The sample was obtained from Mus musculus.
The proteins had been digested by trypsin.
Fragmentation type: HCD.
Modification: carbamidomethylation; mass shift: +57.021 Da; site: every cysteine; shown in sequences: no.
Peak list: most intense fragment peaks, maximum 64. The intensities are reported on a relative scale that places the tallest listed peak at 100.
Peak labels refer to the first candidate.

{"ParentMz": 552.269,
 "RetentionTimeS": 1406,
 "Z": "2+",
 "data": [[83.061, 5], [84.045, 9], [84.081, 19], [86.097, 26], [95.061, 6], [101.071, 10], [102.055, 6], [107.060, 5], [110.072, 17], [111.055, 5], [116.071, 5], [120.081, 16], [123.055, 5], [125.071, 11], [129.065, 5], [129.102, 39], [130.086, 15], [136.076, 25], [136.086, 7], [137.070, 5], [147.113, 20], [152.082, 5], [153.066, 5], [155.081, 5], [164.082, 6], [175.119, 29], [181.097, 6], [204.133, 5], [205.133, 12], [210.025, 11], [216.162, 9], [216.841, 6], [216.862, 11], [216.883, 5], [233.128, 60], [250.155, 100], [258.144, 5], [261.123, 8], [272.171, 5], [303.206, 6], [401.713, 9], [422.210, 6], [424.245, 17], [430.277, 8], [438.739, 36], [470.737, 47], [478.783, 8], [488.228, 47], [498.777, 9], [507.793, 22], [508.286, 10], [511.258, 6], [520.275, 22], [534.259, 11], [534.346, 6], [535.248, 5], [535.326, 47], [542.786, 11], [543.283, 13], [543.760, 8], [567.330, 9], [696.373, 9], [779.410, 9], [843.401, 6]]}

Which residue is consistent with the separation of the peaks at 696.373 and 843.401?
gap=147.028; residue=methionine (M) with oxidation; residue mass=147.035

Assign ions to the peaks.
imm(E-H2O): 84.045
imm(E): 102.055
imm(H): 110.072
imm(Y): 136.076
y1: 175.119
a2: 233.128
b2: 261.123
y7(2+): 422.210
y4: 430.277
y8-CH4SO(2+): 438.739
y8(2+): 470.737
p-NH3(2+): 543.760
y5: 567.330
y6: 696.373
y7-CH4SO: 779.410
y7: 843.401

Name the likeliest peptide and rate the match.
YPM(ox)EHGVVR
Match confidence: 99%
Other possibilities: none in contention

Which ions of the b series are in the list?
b2.

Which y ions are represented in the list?
y1, y4, y5, y6, y7 and y8.